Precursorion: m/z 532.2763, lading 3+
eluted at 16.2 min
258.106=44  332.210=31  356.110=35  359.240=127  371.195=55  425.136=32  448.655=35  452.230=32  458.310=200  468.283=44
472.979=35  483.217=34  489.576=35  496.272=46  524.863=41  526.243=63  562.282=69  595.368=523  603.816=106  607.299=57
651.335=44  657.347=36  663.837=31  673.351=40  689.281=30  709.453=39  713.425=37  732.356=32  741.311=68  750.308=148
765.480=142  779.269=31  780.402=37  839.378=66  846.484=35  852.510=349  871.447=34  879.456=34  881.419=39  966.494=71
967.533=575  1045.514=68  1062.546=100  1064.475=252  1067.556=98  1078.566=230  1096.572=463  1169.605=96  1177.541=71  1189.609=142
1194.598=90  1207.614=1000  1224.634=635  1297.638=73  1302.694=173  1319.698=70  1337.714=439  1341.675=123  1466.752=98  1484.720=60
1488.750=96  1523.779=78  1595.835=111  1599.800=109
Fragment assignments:
359.240 → y3
458.310 → y4
595.368 → y5
765.480 → y7
852.510 → y8
967.533 → y9
1096.572 → y10
1224.634 → y11
1337.714 → y12
1466.752 → y13
1523.779 → y14
258.106 → b3
371.195 → b4
1078.566 → y10-H2O
1207.614 → y11-NH3
603.816 → y11-H2O++
1319.698 → y12-H2O
Leading candidate: AGELQEDSGLHVLAR
Probability: 99%
Close rivals: none found
Mods: none | Molecular formula: C67H111N21O24 | Precursor error: -2.5 ppm | Bond coverage: 11 of 14 | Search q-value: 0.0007 | From protein: EF hand domain containing 2 (Efhd2, Q8C845) | Location: 162-176 | Taxon: Mus musculus | Order not fixed by the main ion series: G9-L10, L13-R15

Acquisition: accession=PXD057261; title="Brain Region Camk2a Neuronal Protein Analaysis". Sample from Mus musculus. The proteins underwent trypsin digestion. Tandem mass spectra were obtained on timsTOF Pro.